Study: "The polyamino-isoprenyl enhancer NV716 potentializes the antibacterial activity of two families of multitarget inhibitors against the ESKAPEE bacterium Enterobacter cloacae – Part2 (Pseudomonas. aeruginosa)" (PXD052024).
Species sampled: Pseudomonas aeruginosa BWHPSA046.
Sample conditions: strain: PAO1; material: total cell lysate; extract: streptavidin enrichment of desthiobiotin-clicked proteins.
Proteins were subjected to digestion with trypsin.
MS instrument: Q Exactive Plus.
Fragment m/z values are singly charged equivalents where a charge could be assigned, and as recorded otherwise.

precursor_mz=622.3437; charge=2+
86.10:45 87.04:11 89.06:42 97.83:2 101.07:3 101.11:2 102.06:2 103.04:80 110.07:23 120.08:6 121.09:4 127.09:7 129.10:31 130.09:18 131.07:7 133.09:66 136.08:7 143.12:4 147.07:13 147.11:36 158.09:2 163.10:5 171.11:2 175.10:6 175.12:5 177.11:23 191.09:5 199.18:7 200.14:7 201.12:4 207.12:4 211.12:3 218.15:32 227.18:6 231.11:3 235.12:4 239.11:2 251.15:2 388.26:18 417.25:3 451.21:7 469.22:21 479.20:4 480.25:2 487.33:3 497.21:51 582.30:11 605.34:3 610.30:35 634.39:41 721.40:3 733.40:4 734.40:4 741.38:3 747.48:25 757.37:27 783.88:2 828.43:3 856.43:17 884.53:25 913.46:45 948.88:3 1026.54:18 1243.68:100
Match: (-17.03)-QFTHIFVGLAK - very strong, 99%
Formula: C61H90N14O14
Calculated monoisotopic mass: 1242.6761 Da
Precursor error: -2.6 ppm
Share of listed intensity explained: 66%
Cleavages seen: 8 of 10
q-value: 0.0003
From protein: Succinate--CoA ligase [ADP-forming] subunit beta (sucC, P53593)
Organism: Pseudomonas aeruginosa
Stretches of unproven order: Q1-T3
Peak labels:
86.10 imm(L/I)
101.07 imm(Q)
101.11 imm(K)
110.07 imm(H)
120.08 imm(F)
129.10 y1-H2O+
130.09 y1-NH3+
143.12 int(GL-CO)
147.11 y1+
171.11 int(GL)
200.14 y2-H2O+
201.12 y2-NH3+
211.12 int(TH-CO)
218.15 y2+
231.11 a2+
239.11 int(TH)
251.15 int(HI)
388.26 y4+
417.25 int(IFVG)
469.22 a4+
479.20 b4-H2O+
487.33 y5+
497.21 b4+
582.30 a5+
610.30 b5+
634.39 y6+
747.48 y7+
757.37 b6+
828.43 a7+
856.43 b7+
884.53 y8+
913.46 b8+
1026.54 b9+
1243.68 precursor+